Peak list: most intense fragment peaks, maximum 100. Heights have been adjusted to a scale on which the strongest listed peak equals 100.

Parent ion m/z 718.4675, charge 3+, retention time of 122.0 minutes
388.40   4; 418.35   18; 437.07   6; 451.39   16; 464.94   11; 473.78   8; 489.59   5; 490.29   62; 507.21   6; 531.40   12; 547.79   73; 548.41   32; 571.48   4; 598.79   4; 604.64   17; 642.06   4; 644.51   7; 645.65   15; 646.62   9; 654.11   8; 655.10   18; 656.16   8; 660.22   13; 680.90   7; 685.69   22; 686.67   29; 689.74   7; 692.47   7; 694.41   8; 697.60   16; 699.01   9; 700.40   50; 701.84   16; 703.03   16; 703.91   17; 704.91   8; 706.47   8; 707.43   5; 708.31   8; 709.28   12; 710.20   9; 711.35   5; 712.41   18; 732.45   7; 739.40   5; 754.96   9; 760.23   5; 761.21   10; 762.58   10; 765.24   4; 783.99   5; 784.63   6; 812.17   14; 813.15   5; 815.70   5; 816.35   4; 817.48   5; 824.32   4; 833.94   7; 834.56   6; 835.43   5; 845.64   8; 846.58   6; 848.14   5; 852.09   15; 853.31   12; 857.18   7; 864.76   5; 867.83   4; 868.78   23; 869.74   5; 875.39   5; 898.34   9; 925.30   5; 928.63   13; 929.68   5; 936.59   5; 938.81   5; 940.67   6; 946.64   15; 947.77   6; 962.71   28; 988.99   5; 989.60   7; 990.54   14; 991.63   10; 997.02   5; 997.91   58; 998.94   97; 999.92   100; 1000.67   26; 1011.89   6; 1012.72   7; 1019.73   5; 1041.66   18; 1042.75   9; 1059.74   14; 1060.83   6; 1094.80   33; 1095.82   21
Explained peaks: 997.91 y3+, 1094.80 y4+, 868.78 y10++, 1095.82 y4+ 13C, 655.10 y6++, 418.35 b1+, 604.64 y5++, 451.39 y1+, 852.09 b10++, 946.64 b6+, 1059.74 b7+, 812.17 y9++, 928.63 b6-H2O+, 531.40 b2+, 464.94 b6-H2O++, 754.96 y8++, 845.64 b5+, 732.45 b4+, 947.77 b6+ 13C, 1060.83 b7+ 13C, 846.58 b5+ 13C
Peptide: (tmtpro)-ILNSLTLPNK(tmtpro)K(tmtpro)
Est. probability: 99%
PTMs: a TMTpro tag on the N-terminus, a TMTpro tag on K10 and a TMTpro tag on K11; Molecular formula: C80[13C]21H176N18[15N]6O25; Error: +1.9 ppm; Explained intensity: 25%; Bonds covered: 9 of 10; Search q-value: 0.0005; Protein match: Rapamycin-insensitive companion of mTOR (RICTOR, Q6R327); Location: 1098-1108; Organism: Homo sapiens; Precursor neutral mass: 2152.381 Da

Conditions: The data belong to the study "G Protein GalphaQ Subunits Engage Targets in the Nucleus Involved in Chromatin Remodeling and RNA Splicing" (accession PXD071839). The sample material stems from Homo sapiens. Sample details: strain: HEK293A; material: cells; extract: streptavidin pulldown of biotinylated proteins; multiplexed conditions: Galphaq(Q209L)-TurboID, Galphaq(wild type)-TurboID, TurboID-CaaX control. Protease used: trypsin. Instrument: Orbitrap Fusion (fragmentation by CID). Low-resolution MS/MS; allow 0.5 m/z on fragment masses.